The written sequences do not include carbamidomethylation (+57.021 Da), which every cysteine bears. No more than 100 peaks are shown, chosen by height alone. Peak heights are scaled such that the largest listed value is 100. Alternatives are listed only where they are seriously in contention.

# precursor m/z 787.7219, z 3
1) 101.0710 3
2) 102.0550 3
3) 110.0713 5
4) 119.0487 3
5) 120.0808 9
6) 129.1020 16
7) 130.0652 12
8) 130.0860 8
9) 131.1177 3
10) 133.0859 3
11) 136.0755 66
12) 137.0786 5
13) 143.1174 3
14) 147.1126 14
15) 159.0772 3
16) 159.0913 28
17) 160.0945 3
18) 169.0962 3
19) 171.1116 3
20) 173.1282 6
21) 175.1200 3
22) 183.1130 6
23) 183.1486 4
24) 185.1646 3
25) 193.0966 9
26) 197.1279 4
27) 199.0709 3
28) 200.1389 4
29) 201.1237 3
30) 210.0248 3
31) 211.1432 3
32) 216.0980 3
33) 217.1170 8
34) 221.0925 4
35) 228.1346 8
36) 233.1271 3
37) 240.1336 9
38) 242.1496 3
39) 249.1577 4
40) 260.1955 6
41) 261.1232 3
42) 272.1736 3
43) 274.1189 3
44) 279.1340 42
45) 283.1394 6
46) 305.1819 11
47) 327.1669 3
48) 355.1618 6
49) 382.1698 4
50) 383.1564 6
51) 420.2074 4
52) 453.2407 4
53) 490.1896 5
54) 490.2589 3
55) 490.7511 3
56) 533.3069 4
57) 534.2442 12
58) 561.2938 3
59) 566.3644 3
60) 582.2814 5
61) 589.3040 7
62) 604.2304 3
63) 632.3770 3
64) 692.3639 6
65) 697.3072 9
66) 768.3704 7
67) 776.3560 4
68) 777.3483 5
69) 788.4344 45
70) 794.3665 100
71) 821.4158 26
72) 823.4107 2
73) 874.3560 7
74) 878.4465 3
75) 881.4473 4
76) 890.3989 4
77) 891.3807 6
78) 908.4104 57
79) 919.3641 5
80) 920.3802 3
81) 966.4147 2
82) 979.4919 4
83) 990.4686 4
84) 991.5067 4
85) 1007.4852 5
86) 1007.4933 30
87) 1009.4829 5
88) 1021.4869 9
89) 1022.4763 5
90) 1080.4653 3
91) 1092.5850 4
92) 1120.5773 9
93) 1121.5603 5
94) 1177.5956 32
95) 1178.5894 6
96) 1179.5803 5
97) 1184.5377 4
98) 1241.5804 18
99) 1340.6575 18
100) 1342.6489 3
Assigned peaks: 147.11: y1 +K | 305.18: y3 +GT | 420.21: y4 +D | 534.24: y5 +N | 697.31: y6 +Y | 794.37: y7 +P | 908.41: y8 +N | 1021.49: y9 +I | 1184.54: y10 +Y | 1241.58: y11 +G | 240.13: b2 +[Gln->pyro-Glu]-QK | 169.10: b3^2+ +P | 692.36: b7 | 821.42: b8 +E | 1007.49: b9 +W | 1120.58: b10 +I | 1177.60: b11 +G | 589.30: b11^2+ | 1340.66: b12 +Y | 129.10: y1-18 | 130.09: y1-17 | 776.36: y7-18 | 777.35: y7-17 | 890.40: y8-18 | 891.38: y8-17 | 990.47: b9-17 | 979.49: a9 | 1092.59: a10 | 143.12: internal GL-28 | 159.08: internal GT | 171.11: internal GL | 193.10: internal GY-28 | 200.14: internal IN-28 | 221.09: internal GY | 228.13: internal IN | 233.13: internal PY-28 | 261.12: internal PY | 283.14: internal PGQ | 453.24: internal PGQGL | 490.19: internal PYND | 101.07: immonium Q | 102.06: immonium E | 136.08: immonium Y | 159.09: immonium W | 137.08: immonium Y 13C | 160.09: immonium W 13C | 1178.59: b11 13C
What it could be:
- [Gln->pyro-Glu]-QKPGQGLEWIGYINPYNDGTK (prob. 0.99)
Modifications: cyclisation to pyroglutamate on the N-terminus
Calculated monoisotopic mass: 2360.1437 Da
Precursor mass error: +0.1 ppm
Intensity explained: 66%
Stretches of unproven order: Q1-K2, G4-L7, G19-T20

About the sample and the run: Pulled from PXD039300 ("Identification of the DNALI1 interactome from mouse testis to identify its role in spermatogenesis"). Sample organism: Mus musculus. Sample details: material: testis; genotype: wild type; treatment: anti-DNALI1 immunoprecipitation; extract: anti-DNALI1 immunoprecipitate; method: Orbitrap Fusion HCD DDA. Digested with trypsin. The peak lists were processed by MaxQuant, which moves fragments of known charge to their 1+ m/z.